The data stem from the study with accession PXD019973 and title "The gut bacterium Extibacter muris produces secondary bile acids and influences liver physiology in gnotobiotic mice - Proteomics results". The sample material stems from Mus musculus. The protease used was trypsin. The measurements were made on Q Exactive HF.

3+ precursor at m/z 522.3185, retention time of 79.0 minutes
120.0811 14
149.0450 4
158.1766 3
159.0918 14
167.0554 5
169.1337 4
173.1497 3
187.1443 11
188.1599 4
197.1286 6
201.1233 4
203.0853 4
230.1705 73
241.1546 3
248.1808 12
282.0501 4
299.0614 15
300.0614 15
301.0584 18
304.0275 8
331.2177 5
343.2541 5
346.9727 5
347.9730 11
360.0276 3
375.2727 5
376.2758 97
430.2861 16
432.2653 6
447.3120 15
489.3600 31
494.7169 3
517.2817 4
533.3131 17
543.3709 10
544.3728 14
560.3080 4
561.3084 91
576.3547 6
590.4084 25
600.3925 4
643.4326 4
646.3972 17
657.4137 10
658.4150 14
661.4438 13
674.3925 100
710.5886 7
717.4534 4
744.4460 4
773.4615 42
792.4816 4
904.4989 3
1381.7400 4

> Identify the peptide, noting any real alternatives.
[TMT6plex]-TTELVMATLK[TMT6plex], probability 99%

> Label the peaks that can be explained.
203.0853 [int(MA)]; 230.1705 [whole tag]; 331.2177 [b1]; 376.2758 [y1]; 432.2653 [b2]; 489.3600 [y2]; 533.3131 [a3]; 561.3084 [b3]; 590.4084 [y3]; 643.4326 [y4-18]; 646.3972 [a4]; 661.4438 [y4]; 674.3925 [b4]; 773.4615 [b5]; 792.4816 [y5]; 904.4989 [b6]

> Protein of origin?
Ubiquinol-cytochrome-c reductase complex assembly factor 3 (Uqcc3, Q8K2T4), residues 56 to 65.

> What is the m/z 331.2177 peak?
The signal at m/z 331.2177 is annotated b1: the first residue (T), charge 1+.

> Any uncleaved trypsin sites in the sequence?
Count: 0.

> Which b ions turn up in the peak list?
b1, b2, b3, b4, b5 and b6.